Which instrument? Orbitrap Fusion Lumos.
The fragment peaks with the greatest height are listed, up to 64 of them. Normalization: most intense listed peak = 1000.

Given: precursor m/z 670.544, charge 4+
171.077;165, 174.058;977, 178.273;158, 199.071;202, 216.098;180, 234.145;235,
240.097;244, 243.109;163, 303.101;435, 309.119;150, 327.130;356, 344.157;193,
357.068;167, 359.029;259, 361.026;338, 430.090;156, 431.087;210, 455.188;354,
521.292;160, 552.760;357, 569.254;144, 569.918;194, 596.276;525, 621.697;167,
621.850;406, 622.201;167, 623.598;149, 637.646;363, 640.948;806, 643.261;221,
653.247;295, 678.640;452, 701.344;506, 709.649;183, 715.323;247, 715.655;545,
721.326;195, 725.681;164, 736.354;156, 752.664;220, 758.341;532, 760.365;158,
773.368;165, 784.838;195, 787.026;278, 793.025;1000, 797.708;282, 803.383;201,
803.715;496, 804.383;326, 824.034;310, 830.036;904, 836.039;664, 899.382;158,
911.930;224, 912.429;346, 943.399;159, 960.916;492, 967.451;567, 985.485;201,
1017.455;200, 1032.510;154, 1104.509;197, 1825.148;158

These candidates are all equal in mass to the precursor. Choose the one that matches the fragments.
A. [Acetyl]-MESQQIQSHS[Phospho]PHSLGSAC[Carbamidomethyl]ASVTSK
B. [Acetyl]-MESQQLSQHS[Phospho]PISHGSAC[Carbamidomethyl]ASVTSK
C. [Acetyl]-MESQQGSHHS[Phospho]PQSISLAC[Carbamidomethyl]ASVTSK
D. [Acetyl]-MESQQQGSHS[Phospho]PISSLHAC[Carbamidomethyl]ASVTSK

B
Matched b and y ions: 16 for A, 18 for B, 10 for C and 10 for D.

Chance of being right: 98%
Peak assignments: b_1 174.058, int(SQ) 216.098, y_2 234.145, b_2 303.101, int(SQQ) 344.157, y_5 521.292, y_11^2+ 552.760, y_16^3+ 569.254, y_12^2+ 596.276, y_18^3+ 640.948, y_19^3+ 678.640, y_14^2+ 701.344, y_20^3+ 721.326, y_15^2+ 784.838, y_22^3+ 793.025, y_16-H3PO4^2+ 804.383, y_23^3+ 836.039, y_18-H3PO4^2+ 911.930, y_18-H3PO4^2+ isotope 912.429, y_18^2+ 960.916, y_10 967.451, y_19^2+ 1017.455, y_11 1104.509